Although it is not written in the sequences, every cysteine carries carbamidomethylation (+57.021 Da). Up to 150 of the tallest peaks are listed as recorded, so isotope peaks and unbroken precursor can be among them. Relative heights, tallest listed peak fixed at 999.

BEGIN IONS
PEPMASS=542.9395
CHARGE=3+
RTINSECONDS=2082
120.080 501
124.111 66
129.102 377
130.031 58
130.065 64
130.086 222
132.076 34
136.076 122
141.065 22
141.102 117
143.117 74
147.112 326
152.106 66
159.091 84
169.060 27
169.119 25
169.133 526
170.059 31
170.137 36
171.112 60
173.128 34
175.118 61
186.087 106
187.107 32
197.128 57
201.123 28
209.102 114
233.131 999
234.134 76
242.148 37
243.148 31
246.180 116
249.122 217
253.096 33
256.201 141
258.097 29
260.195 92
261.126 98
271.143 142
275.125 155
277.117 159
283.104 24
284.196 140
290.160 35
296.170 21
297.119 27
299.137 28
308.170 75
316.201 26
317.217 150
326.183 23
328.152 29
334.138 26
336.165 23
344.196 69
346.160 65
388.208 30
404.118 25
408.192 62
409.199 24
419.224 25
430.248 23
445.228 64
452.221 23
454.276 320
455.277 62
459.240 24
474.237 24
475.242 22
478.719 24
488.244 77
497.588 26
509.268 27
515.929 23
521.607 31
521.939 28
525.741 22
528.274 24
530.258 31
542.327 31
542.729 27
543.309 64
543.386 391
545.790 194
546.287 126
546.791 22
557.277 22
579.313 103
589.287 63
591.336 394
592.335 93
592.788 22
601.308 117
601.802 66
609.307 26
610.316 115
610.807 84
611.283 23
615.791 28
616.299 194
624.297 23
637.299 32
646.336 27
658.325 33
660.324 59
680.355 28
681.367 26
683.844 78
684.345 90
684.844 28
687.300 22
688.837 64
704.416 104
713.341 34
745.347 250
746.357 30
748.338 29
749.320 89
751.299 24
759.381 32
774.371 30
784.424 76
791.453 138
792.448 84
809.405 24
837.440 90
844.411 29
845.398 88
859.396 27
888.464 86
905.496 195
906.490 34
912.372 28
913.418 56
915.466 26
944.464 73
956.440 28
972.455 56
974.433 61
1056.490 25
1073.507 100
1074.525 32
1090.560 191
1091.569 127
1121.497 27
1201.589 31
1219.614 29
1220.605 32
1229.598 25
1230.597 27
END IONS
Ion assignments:
ion	m/z
y1	147.112
y2	246.180
y3	317.217
y4	454.276
y5	591.336
y5 2+	296.170
y6	704.416
y7	791.453
y8	905.496
y10 2+	545.790
y11	1219.614
y11 2+	610.316
y12 2+	683.844
b2	261.126
b3	408.192
y1-H2O	129.102
y1-NH3	130.086
y6-NH3 2+	344.196
y8-NH3	888.464
y11-H2O 2+	601.308
y11-NH3 2+	601.802
b2-CH4SO	197.128
b5-CH4SO	530.258
b8-CH4SO	859.396
a2	233.131
precursor-CH4SO 3+	521.607
int AV-CO	143.117
int AV	171.112
int SI-CO	173.128
int GQ	186.087
int SI	201.123
int HA	209.102
int FE-CO	249.122
int HH	275.125
int FE	277.117
int HAV	308.170
int FEG	334.138
int HHA	346.160
int IHH	388.208
int HHAV	445.228
int NSIH	452.221
int SIHH	475.242
imm F	120.080
a2 M+1	234.134
b3 M+1	409.199
y4 M+1	455.277
precursor-CH4SO 3+ M+1	521.939
y10 2+ M+1	546.287
y10 2+ M+2	546.791
y5 M+1	592.335
y12 2+ M+1	684.345
y12 2+ M+2	684.844
Call: M[Oxidation]IFEGQNSIHHAVK
Certainty: 99%
PTMs: oxidation on M1 | Molecular formula: C71H111N21O21S | Theoretical neutral mass: 1625.7984 Da | Matched intensity: 53% | Cleavages seen: 11 of 13 | Precursor neutral mass: 1625.797 Da

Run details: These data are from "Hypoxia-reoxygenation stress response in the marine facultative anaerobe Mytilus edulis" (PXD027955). The sample comes from Mytilus edulis. Conditions of this sample: material: digestive gland mitochondria; extract: phosphoprotein enrichment; treatment: normoxic control. Digested with trypsin. Spectrometer: Q Exactive.